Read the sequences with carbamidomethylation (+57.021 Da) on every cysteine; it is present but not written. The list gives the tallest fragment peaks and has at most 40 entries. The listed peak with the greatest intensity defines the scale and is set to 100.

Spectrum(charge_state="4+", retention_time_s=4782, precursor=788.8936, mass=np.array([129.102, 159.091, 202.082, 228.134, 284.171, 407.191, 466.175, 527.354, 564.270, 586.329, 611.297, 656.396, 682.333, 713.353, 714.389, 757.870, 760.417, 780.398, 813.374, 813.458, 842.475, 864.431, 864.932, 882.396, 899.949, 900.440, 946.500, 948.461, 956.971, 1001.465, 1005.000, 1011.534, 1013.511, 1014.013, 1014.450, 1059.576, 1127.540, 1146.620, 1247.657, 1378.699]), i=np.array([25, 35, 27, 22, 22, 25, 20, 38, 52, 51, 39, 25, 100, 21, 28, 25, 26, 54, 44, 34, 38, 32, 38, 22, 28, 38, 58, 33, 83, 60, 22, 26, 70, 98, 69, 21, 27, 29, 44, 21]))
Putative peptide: HCTVLAMSNLLNANVDSGLMHSIGLGYHK
How sure: 90%
Modifications: only the fixed ones; Chemical formula: C135H218N40O41S3; Theoretical neutral mass: 3151.5365 Da; Matched intensity: 61%; Cleavages seen: 11 of 28; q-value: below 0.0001; Source protein: Neurofibromin (NF1, P21359); Position in protein: 1143-1171; Protein's organism: Homo sapiens; Precursor neutral mass: 3151.545 Da; Order not shown by the fragments: H1-L5, S8-N9, N14-V15, D16-M20, H21-Y27, H28-K29
Fragment ions: 129.102 -> y1-H2O, 202.082 -> internal SN, 228.134 -> internal NL, 284.171 -> y2, 407.191 -> b7²⁺, 564.270 -> b10²⁺, 611.297 -> b5, 682.333 -> b6, 713.353 -> b13²⁺, 757.870 -> y14²⁺, 813.374 -> b7, 864.431 -> y16²⁺, 864.932 -> y16²⁺ isotope, 882.396 -> b8-H2O, 899.949 -> y17²⁺, 948.461 -> y18-NH3²⁺, 956.971 -> y18²⁺, 1005.000 -> y19-NH3²⁺, 1011.534 -> y9, 1013.511 -> y19²⁺, 1014.013 -> y19²⁺ isotope, 1014.450 -> b9, 1127.540 -> b10

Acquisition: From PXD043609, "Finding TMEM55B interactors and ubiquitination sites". organism=Homo sapiens. Recorded for this sample: strain: U2OS; material: cells; genotype: overexpression of TMEM55B-GFP; extract: GFP immunoprecipitation, gel bands. Proteins were cut into peptides with trypsin. Recorded with HCD fragmentation (instrument: Orbitrap Fusion Lumos).